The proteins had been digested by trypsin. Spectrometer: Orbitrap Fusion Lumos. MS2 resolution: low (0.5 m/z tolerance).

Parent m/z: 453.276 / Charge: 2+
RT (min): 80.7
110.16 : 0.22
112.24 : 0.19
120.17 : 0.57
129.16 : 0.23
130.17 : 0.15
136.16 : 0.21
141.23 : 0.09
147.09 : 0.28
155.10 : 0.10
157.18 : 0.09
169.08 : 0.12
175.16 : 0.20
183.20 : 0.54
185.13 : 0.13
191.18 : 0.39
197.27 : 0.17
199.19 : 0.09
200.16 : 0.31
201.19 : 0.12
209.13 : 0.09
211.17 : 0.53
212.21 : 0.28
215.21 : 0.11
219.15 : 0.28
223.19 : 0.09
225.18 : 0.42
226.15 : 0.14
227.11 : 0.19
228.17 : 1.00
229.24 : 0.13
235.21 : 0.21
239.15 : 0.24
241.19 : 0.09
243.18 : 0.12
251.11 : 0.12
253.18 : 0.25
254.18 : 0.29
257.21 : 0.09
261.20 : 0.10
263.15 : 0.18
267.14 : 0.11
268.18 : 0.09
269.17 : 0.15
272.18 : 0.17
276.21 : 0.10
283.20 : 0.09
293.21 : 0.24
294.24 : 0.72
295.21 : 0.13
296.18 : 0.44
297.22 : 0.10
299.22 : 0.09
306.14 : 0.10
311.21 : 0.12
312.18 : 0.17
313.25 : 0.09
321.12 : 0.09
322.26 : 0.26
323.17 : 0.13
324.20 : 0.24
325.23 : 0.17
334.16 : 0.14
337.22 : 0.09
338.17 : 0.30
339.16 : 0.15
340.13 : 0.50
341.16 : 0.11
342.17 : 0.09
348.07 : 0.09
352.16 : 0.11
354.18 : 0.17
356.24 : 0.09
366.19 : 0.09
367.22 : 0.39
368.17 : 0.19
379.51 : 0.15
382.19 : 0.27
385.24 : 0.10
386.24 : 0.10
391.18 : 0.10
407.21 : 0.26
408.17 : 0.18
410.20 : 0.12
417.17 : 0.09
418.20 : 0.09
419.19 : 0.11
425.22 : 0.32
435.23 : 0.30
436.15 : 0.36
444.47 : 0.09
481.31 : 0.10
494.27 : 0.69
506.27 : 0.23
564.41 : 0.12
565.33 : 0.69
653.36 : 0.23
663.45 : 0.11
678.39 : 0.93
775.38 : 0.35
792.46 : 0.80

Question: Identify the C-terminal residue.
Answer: Lysine, K.

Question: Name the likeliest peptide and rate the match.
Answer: {"LNLASLFK": 0.99}

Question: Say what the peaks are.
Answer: imm. F 120.17; y(1) 147.09; a(2) 200.16; b(2)-NH3 211.17; b(2) 228.17; y(2) 294.24; b(3)-NH3 324.20; b(3) 341.16; y(3) 407.21; parent-H2O(2+) 444.47; b(5)-H2O 481.31; y(4) 494.27; y(5) 565.33; y(6) 678.39; y(7) 792.46